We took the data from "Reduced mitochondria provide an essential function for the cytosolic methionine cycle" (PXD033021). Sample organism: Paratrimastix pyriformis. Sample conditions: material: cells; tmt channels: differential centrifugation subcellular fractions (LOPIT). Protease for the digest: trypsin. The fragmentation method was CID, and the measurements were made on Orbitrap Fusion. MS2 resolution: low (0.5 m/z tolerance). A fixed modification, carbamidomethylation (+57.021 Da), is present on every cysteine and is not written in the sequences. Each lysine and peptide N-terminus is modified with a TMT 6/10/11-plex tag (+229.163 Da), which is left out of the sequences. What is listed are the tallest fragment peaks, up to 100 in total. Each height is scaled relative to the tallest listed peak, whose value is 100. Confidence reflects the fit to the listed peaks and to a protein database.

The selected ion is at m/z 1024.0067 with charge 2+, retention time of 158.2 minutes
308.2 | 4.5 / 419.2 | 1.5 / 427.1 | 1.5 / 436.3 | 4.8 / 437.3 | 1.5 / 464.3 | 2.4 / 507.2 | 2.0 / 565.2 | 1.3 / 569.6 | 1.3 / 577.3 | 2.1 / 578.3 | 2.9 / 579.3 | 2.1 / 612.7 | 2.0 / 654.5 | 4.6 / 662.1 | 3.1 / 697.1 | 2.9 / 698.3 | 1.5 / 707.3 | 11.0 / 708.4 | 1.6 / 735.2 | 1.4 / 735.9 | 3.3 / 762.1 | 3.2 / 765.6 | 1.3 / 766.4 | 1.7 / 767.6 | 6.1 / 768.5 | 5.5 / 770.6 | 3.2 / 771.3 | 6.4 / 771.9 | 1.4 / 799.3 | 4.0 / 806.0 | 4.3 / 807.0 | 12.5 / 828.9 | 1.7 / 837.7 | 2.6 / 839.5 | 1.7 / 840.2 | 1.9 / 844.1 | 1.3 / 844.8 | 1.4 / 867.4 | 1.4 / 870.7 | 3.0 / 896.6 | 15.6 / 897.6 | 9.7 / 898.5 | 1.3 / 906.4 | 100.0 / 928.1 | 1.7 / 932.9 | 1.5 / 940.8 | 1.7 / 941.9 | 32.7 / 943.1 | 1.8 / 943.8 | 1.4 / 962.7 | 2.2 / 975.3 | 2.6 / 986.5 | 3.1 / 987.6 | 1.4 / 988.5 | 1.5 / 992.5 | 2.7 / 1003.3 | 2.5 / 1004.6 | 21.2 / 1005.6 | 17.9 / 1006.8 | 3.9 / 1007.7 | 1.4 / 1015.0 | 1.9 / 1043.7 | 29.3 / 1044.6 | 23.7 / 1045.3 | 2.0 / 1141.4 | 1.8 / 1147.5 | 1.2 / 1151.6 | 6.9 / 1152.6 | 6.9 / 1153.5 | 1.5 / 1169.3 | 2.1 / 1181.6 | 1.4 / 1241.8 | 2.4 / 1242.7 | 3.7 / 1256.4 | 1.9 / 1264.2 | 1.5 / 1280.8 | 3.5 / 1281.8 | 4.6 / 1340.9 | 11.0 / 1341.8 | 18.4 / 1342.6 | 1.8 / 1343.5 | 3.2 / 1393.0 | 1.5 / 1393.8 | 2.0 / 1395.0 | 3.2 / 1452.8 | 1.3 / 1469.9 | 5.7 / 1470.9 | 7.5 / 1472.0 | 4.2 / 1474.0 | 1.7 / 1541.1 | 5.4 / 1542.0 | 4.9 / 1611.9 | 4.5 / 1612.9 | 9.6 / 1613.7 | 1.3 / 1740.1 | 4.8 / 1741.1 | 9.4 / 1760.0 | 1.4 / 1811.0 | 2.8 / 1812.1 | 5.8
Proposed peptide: GFGYIEFPTVEAAQAAM[Oxidation] (prob. 99%)
PTMs: oxidation on M17 | Elemental formula: C91[13C]4H140N19[15N]O28S | Calculated mass: 2045.9971 Da | Error: +0.8 ppm | Bonds covered: 11 of 16 | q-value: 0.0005 | Protein: Nucleolin S homeolog (PAPYR_8034, A0ABQ8UBH7) | Residues: 399-415 | Taxon: Paratrimastix pyriformis | Peptide ends: one end was not made by the enzyme | Residues whose order the peaks leave open: G1-Y4, P8-T9, A16-M17
Matched peaks:
- 308.2: y3
- 436.3: y4
- 437.3: y4 isotope
- 507.2: y5
- 578.3: y6
- 654.5: b4
- 707.3: y7
- 708.4: y7 isotope
- 767.6: b5
- 896.6: b6
- 897.6: b6 isotope
- 986.5: y10-H2O
- 1004.6: y10
- 1043.7: b7
- 1044.6: b7 isotope
- 1151.6: y11
- 1241.8: b9
- 1280.8: y12
- 1340.9: b10
- 1469.9: b11
- 1611.9: b13
- 1740.1: b14
- 1811.0: b15